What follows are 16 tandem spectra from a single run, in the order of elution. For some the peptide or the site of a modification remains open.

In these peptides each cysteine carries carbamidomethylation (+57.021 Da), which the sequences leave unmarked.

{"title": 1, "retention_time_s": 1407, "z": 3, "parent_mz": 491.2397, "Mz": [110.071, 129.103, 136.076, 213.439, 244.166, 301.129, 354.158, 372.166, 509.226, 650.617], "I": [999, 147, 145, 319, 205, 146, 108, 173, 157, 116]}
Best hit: HYAHIGTGNYNPK
Reliability: highly likely
Other possibilities: -
Modifications: none
Precursor mass error: -2.1 ppm
Peak labels: y(2) 244.166 | b(2) 301.129 | b(3) 372.166 | b(4) 509.226 | y(1)-H2O 129.103 | b(3)-H2O 354.158 | Imm-H 110.071 | Imm-Y 136.076

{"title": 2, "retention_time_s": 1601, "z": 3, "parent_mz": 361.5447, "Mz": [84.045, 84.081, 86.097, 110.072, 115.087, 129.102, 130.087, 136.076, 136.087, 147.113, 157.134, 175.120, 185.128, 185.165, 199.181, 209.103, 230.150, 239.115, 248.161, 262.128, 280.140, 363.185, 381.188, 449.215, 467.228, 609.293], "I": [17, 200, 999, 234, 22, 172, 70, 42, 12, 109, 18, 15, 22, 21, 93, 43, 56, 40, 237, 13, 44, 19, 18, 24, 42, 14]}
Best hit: IIAAHTIDTK
Reliability: highly likely
Other possibilities: -
Modifications: none
Precursor mass error: -0.8 ppm
Peak labels: y(1) 147.113 | y(2) 248.161 | y(3) 363.185 | y(1)-H2O 129.102 | y(1)-NH3 130.087 | y(2)-H2O 230.150 | a(2) 199.181 | internal IA-CO 157.134 | internal IA 185.128 | internal AH 209.103 | internal HT 239.115 | internal AAH 280.140 | internal AAHT 381.188 | internal HTID 467.228 | Imm-K-NH3 84.081 | Imm-L/I 86.097 | Imm-H 110.072

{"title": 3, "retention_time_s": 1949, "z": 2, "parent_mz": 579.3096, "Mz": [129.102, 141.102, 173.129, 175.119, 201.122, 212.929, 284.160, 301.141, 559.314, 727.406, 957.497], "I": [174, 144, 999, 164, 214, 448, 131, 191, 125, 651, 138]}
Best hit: TVTEPAPTSVR
Reliability: highly likely
Other possibilities: -
Modifications: none
Precursor mass error: -3.6 ppm
Peak labels: y(1) 175.119 | y(5) 559.314 | y(7) 727.406 | y(9) 957.497 | b(2) 201.122 | b(3)-H2O 284.160 | a(2) 173.129

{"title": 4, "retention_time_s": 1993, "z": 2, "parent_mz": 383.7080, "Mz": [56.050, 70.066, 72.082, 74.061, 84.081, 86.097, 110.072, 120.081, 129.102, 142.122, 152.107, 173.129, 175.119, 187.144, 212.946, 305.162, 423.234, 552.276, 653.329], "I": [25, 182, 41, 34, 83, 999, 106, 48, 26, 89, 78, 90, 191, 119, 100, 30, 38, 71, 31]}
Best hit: LTYAGNK
Reliability: highly likely
Other possibilities: -
Modifications: none
Precursor mass error: -0.9 ppm
Protein match: dTDP-glucose 4,6-dehydratase (rfbB, A0AAJ5V9M6)
Peak labels: y(5) 552.276 | y(6) 653.329 | y(1)-H2O 129.102 | a(2) 187.144 | Imm-T 74.061 | Imm-K-NH3 84.081 | Imm-L/I 86.097

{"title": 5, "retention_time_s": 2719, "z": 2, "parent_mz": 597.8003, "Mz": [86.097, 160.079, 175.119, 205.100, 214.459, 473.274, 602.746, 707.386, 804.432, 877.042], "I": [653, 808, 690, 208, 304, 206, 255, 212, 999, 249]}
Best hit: MTGTPYAAGGIR
Reliability: highly likely
Other possibilities: -
Modifications: none
Precursor mass error: -0.2 ppm
Peak labels: y(1) 175.119 | y(5) 473.274 | y(7) 707.386 | y(8) 804.432 | a(2) 205.100 | Imm-L/I 86.097

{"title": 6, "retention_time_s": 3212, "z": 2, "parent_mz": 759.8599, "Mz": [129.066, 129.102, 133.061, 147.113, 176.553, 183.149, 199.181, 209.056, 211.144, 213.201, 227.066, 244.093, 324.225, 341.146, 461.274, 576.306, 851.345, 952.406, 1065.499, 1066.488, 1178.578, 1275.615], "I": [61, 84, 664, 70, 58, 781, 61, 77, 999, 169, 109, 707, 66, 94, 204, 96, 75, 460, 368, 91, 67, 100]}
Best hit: DQPLITCDDAGSVK
Reliability: almost certain
Other possibilities: -
Modifications: only the fixed ones
Precursor mass error: +1.4 ppm
Peak labels: y(1) 147.113 | y(5) 461.274 | y(6) 576.306 | y(8) 851.345 | y(9) 952.406 | y(10) 1065.499 | y(11) 1178.578 | y(12) 1275.615 | b(2) 244.093 | b(3) 341.146 | y(1)-H2O 129.102 | b(2)-NH3 227.066 | internal AG 129.066 | internal PL-CO 183.149 | internal PL 211.144

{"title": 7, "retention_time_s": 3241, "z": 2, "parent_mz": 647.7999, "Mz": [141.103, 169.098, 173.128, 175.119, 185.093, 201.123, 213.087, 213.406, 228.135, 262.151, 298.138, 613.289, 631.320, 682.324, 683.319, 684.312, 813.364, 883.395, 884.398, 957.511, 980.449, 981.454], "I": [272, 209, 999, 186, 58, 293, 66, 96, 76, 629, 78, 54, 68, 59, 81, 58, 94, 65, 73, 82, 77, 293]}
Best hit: SLDPAEAYADSR
Reliability: highly likely
Other possibilities: -
Modifications: none
Precursor mass error: +1.2 ppm
Peak labels: y(1) 175.119 | y(2) 262.151 | y(6) 682.324 | b(2) 201.123 | b(6) 613.289 | b(7) 684.312 | b(3)-H2O 298.138 | a(2) 173.128 | internal PA-CO 141.103 | internal PA 169.098 | internal DP-CO 185.093 | internal DP 213.087

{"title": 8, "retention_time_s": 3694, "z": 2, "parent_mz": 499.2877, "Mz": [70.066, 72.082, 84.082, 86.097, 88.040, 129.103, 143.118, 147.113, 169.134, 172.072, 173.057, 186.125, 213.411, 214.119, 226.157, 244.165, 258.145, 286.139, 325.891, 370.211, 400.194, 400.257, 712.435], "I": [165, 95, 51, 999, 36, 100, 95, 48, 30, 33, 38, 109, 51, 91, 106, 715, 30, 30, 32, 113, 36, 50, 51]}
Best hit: DGINVVGVPK
Reliability: almost certain
Other possibilities: -
Modifications: none
Precursor mass error: +0.5 ppm
Peak labels: y(1) 147.113 | y(2) 244.165 | y(4) 400.257 | y(7) 712.435 | b(2) 173.057 | b(3) 286.139 | y(1)-H2O 129.103 | y(2)-H2O 226.157 | a(1) 88.040 | a(3) 258.145 | internal NV-CO 186.125 | internal NV 214.119 | internal NVVG 370.211 | Imm-P 70.066 | Imm-V 72.082 | Imm-K-NH3 84.082 | Imm-L/I 86.097

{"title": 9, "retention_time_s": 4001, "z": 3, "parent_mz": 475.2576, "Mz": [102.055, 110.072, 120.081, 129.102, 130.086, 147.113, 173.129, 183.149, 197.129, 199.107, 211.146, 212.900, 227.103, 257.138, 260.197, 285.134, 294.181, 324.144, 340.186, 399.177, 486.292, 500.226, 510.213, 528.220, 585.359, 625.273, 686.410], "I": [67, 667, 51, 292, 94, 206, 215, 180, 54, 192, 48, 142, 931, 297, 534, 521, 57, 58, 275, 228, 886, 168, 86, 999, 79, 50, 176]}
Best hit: HFGGEPLTVPEIK
Reliability: almost certain
Other possibilities: -
Modifications: none
Precursor mass error: +0.2 ppm
Peak labels: y(1) 147.113 | y(2) 260.197 | y(4) 486.292 | y(5) 585.359 | y(6) 686.410 | b(2) 285.134 | b(4) 399.177 | b(5) 528.220 | b(6) 625.273 | y(1)-H2O 129.102 | y(1)-NH3 130.086 | b(3)-H2O 324.144 | b(5)-H2O 510.213 | a(2) 257.138 | a(5) 500.226 | internal PL-CO 183.149 | internal VP 197.129 | internal EP-CO 199.107 | internal PL 211.146 | internal EP 227.103 | internal EPL 340.186 | Imm-E 102.055 | Imm-H 110.072 | Imm-F 120.081

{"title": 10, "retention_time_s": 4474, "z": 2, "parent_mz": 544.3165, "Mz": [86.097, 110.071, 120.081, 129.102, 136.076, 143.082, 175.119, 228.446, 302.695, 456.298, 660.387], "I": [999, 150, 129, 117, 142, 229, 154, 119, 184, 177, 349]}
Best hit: AAATLGFPIAR
Reliability: highly likely
Other possibilities: -
Modifications: none
Precursor mass error: -0.1 ppm
Peak labels: y(1) 175.119 | y(4) 456.298 | y(6) 660.387 | b(2) 143.082 | Imm-L/I 86.097 | Imm-F 120.081

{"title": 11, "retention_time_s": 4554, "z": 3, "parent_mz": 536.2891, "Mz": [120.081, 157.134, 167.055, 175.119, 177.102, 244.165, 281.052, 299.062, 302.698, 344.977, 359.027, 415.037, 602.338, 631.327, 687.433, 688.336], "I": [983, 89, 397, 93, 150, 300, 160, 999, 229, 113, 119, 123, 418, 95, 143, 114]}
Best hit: RFLGAGIGFGGGCLPK
Reliability: highly likely
Other possibilities: -
Modifications: only the fixed ones
Precursor mass error: +0.3 ppm
Peak labels: y(2) 244.165 | y(6) 631.327 | y(7) 688.336 | b(6) 602.338 | Imm-F 120.081

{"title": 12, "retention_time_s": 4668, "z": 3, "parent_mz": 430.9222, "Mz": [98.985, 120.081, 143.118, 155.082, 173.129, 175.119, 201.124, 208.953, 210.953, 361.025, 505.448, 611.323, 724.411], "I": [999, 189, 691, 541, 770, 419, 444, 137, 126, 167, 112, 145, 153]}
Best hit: SLVPGLLEVAHR
Reliability: highly likely
Other possibilities: -
Modifications: none
Precursor mass error: -0.6 ppm
Peak labels: y(1) 175.119 | y(5) 611.323 | y(6) 724.411 | b(2) 201.124 | a(2) 173.129

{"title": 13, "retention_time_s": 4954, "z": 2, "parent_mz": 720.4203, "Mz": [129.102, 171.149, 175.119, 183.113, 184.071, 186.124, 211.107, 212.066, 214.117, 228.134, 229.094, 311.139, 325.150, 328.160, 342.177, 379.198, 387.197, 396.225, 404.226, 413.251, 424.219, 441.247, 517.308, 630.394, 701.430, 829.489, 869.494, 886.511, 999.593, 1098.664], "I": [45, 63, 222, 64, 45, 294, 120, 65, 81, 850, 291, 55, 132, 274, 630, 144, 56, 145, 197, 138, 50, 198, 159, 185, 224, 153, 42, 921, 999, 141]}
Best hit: INNVLGQALLTQR
Reliability: almost certain
Other possibilities: -
Modifications: none
Precursor mass error: +0.3 ppm
Peak labels: y(1) 175.119 | y(3) 404.226 | y(4) 517.308 | y(5) 630.394 | y(6) 701.430 | y(7) 829.489 | y(8) 886.511 | y(9) 999.593 | y(10) 1098.664 | b(2) 228.134 | b(3) 342.177 | b(4) 441.247 | y(3)-NH3 387.197 | b(2)-NH3 211.107 | b(3)-NH3 325.150 | b(4)-NH3 424.219 | a(4) 413.251 | internal NV-CO 186.124 | internal NV 214.117 | internal NN 229.094 | internal NNV 328.160

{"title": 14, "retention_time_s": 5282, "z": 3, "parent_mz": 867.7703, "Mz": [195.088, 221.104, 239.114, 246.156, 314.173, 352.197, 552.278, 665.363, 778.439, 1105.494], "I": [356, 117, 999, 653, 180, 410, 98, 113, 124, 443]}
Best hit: THIAEILKQEGYISEWNVEDAR
Reliability: highly likely
Other possibilities: -
Modifications: none
Precursor mass error: +0.8 ppm
Peak labels: y(2) 246.156 | y(9) 1105.494 | b(2) 239.114 | b(3) 352.197 | b(5) 552.278 | b(6) 665.363 | b(7) 778.439 | b(2)-H2O 221.104 | internal IAE 314.173

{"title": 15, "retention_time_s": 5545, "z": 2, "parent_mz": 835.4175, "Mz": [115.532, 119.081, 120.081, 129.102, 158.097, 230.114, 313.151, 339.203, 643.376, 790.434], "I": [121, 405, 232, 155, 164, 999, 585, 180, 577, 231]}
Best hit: TQTVFMGDFPLQTGK
Reliability: about even
Other possibilities: -
Peak labels: y(6) 643.376 | y(7) 790.434 | b(2) 230.114 | y(1)-H2O 129.102 | b(3)-H2O 313.151 | internal PLQ 339.203 | Imm-F 120.081

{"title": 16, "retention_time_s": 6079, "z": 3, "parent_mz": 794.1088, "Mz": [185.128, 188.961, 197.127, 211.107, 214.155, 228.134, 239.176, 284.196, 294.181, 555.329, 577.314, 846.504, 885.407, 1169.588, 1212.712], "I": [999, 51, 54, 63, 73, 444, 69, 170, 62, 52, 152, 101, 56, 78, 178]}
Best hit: AIVQLAADRDDLGPVLRPWFK
Reliability: highly likely
Other possibilities: -
Modifications: none
Precursor mass error: -0.7 ppm
Peak labels: y(2) 294.181 | y(4) 577.314 | y(6) 846.504 | b(2) 185.128 | b(3) 284.196 | internal PV 197.127 | internal VQ 228.134

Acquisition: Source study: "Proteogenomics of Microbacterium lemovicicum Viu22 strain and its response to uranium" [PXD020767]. The sample originates from Microbacterium sp. LEw-1055. Shotgun proteomics of the bacterium Microbacterium lemovicicum Viu22 exposed to 10 µM uranyl nitrate versus an untreated control, sampled at 30 min, 4 h and 24 h. Proteins were identified against a database derived from the strain's complete genome. Conditions of this sample: strain: Viu22. Cleavage enzyme: trypsin. These spectra were measured on Q Exactive HF.